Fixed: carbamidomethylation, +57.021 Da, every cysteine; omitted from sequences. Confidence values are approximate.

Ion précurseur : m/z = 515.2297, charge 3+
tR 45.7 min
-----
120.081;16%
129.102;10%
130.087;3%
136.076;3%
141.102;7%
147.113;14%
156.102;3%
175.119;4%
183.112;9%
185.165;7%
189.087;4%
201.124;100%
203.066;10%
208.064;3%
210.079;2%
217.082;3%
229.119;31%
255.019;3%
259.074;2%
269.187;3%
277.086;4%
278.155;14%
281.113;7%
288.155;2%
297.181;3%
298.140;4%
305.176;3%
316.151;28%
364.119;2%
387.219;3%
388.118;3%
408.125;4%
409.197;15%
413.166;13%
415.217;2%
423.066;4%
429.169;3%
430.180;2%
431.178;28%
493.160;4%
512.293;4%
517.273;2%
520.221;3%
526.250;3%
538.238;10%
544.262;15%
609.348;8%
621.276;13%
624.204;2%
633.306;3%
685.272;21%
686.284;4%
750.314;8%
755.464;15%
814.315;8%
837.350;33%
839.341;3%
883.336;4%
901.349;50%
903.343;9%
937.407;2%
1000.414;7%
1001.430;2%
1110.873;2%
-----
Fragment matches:
147.113 → y1 +K
278.155 → y2 +M
409.197 → y3 +M
538.238 → y4 +E
685.272 → y5 +M(ox)
814.315 → y6 +E
901.349 → y7 +S
1000.414 → y8 +V
229.119 → b2 +DL
316.151 → b3 +S
431.178 → b4 +D
544.262 → b5 +L
129.102 → y1-H2O
130.087 → y1-NH3
520.221 → y4-H2O
621.276 → y5-CH4SO
750.314 → y6-CH4SO
837.350 → y7-CH4SO
883.336 → y7-H2O
298.140 → b3-H2O
413.166 → b4-H2O
526.250 → b5-H2O
201.124 → a2
288.155 → a3
189.087 → SE-CO internal
203.066 → SD internal
217.082 → SE internal
259.074 → EM(ox)-H2O internal
277.086 → EM(ox) internal
364.119 → SEM(ox) internal
408.125 → M(ox)EM internal
415.217 → SDLV internal
493.160 → SEM(ox)E internal
Candidate sequences:
- DLSDLVSEM(ox)EMMK | confident
PTMs: oxidation on M9; Formula: C62H106N14O25S3; Calculated mass: 1542.6616 Da; Error: +3.7 ppm; Intensity explained: 76%; Residues the ladder does not order: D1-L2

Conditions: Source species: Homo sapiens. Proteins were digested with trypsin. Method used for fragmentation: HCD.